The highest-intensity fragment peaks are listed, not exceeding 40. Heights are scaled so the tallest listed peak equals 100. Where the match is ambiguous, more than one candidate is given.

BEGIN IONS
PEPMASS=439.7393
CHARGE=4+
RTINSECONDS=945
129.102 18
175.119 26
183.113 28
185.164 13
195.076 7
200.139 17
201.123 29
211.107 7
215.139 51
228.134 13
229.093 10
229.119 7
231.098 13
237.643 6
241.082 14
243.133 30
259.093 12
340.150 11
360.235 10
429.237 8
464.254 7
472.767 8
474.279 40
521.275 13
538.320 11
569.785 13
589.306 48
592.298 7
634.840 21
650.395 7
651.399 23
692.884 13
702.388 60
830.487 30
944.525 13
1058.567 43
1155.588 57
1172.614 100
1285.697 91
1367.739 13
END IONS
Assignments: 175.119 = y1, 360.235 = y3, 474.279 = y4, 237.643 = y4²⁺, 589.306 = y5, 702.388 = y6, 830.487 = y7, 944.525 = y8, 472.767 = y8²⁺, 1058.567 = y9, 1172.614 = y10, 1285.697 = y11, 429.237 = y11³⁺, 692.884 = y12²⁺, 243.133 = b2, 464.254 = y8-NH3²⁺, 521.275 = y9-NH3²⁺, 1155.588 = y10-NH3, 634.840 = y11-NH3²⁺, 1367.739 = y12-NH3, 215.139 = a2, 200.139 = LN-CO internal, 201.123 = EV-CO internal, 211.107 = EV-H2O internal, 228.134 = LN internal, 229.093 = NN internal, 229.119 = EV internal, 231.098 = EE-CO internal, 241.082 = EE-H2O internal, 259.093 = EE internal
Hits:
1. IEEVLNNNKLDNGKR [99%]
PTMs: none | Monoisotopic mass: 1754.9275 Da | Mass error: +0.3 ppm | Matched intensity: 85% | Cleavages seen: 12 of 14

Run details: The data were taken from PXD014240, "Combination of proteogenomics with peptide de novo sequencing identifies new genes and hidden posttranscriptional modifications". Sample species: Sordaria macrospora. Experimental condition: strain: R19027 (wild type); genotype: wild type; genome: PRJNA391581; material: mycelium; time: 7 days; medium: BMM liquid medium; method: trypsin digestion, pH 8. Digestion protease: trypsin.